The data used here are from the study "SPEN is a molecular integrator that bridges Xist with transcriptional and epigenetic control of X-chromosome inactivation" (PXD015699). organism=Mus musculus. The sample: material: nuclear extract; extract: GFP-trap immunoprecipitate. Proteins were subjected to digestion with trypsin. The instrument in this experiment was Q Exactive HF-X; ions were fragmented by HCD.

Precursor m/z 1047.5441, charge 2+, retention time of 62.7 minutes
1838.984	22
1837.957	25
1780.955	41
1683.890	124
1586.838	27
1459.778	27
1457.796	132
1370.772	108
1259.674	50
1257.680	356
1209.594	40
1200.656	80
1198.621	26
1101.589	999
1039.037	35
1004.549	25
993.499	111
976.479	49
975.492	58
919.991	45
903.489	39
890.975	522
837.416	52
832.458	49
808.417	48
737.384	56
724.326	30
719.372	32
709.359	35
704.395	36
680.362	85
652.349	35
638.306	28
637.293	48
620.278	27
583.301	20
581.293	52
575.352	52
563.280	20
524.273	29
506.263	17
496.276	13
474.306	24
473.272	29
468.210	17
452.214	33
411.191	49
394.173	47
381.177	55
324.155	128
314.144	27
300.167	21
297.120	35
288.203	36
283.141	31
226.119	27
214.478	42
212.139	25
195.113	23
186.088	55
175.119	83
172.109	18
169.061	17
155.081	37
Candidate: GQAGPPESLGVPTAQETSVLR
Reliability: 0.99
PTMs: none
Molecular formula: C89H148N26O32
Precursor error: -0.8 ppm
Source protein: Nuclear receptor corepressor 2 (Ncor2, F8VQL9)
Residues: 1182-1202
Species: Mus musculus
Precursor neutral mass: 2093.074 Da
Residues whose order the peaks leave open: G1-Q2, S18-V19
Fragment ions:
1838.984	22 = ?
1837.957	25 = y18
1780.955	41 = y17
1683.890	124 = y16
1586.838	27 = y15
1459.778	27 = ?
1457.796	132 = y14
1370.772	108 = y13
1259.674	50 = ?
1257.680	356 = y12
1209.594	40 = ?
1200.656	80 = y11
1198.621	26 = ?
1101.589	999 = y10
1039.037	35 = parent-NH3++
1004.549	25 = y9
993.499	111 = b11
976.479	49 = b11-NH3
975.492	58 = b11-H2O
919.991	45 = ?
903.489	39 = y8
890.975	522 = y17++
837.416	52 = b9
832.458	49 = y7
808.417	48 = ?
737.384	56 = ?
724.326	30 = b8
719.372	32 = ?
709.359	35 = ?
704.395	36 = y6
680.362	85 = ?
652.349	35 = ?
638.306	28 = ?
637.293	48 = b7
620.278	27 = ?
583.301	20 = ?
581.293	52 = internal PPESLG
575.352	52 = y5
563.280	20 = ?
524.273	29 = internal PPESL
506.263	17 = ?
496.276	13 = ?
474.306	24 = y4
473.272	29 = ?
468.210	17 = ?
452.214	33 = ?
411.191	49 = internal PPES
394.173	47 = b5-NH3
381.177	55 = internal GPPE
324.155	128 = internal PPE
314.144	27 = b4
300.167	21 = ?
297.120	35 = b4-NH3
288.203	36 = y2
283.141	31 = ?
226.119	27 = internal AGP
214.478	42 = ?
212.139	25 = ?
195.113	23 = internal PP
186.088	55 = b2
175.119	83 = y1
172.109	18 = ?
169.061	17 = b2-NH3
155.081	37 = internal GP